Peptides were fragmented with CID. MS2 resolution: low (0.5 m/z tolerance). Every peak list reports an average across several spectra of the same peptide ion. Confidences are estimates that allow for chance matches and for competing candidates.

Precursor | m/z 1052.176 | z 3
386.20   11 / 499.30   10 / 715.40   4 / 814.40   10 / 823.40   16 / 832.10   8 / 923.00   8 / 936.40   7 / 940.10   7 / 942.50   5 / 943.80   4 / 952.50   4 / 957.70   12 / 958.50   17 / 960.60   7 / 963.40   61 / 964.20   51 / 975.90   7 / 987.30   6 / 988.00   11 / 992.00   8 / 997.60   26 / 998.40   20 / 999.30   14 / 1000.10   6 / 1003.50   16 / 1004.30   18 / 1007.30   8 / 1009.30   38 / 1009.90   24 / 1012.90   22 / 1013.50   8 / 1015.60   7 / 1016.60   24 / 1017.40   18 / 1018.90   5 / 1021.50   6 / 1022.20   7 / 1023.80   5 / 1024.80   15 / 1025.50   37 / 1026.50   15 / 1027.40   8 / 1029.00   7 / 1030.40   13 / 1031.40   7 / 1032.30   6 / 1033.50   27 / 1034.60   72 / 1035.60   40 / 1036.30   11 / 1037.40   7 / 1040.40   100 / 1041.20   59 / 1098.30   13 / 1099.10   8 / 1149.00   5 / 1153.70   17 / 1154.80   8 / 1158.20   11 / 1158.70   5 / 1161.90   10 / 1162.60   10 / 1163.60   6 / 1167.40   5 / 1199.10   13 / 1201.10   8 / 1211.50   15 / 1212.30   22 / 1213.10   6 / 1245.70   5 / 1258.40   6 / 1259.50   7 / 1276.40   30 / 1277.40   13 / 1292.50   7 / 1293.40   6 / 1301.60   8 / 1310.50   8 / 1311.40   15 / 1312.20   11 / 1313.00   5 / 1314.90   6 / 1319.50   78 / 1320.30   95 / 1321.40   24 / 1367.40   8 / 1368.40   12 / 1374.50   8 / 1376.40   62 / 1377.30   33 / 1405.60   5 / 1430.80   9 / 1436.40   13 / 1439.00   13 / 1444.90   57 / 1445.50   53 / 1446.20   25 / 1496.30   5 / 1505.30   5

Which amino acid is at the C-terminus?
Lysine, written K.

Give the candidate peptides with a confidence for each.
EHHLSEVQNMASEEKLEQVLSSMKENK
Match probability: 0.99
Other candidates: none

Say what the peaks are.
[(1319.50, "y23++ or b23++"), (1376.40, "y24++"), (1444.90, "y25++"), (1009.30, "y26+++"), (1276.40, "y22++ or b11"), (823.40, "y7"), (1211.50, "y21++"), (1098.30, "y19++"), (386.20, "b3-H2O"), (499.30, "b4-H2O"), (814.40, "b7-H2O"), (1161.90, "y20++"), (832.10, "y14++"), (1259.50, "b11-NH3"), (936.40, "y8"), (960.60, "b8"), (940.10, "y16++"), (1405.60, "y12"), (942.50, "b8-H2O"), (715.40, "b6-H2O")]

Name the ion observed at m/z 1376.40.
m/z 1376.40, ion y24++, the last 24 residues (LSEVQNMASEEKLEQVLSSMKENK), charge 2+.

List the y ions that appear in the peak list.
y7, y8, y12, y14, y16, y19, y20, y21, y24, y25 and y26.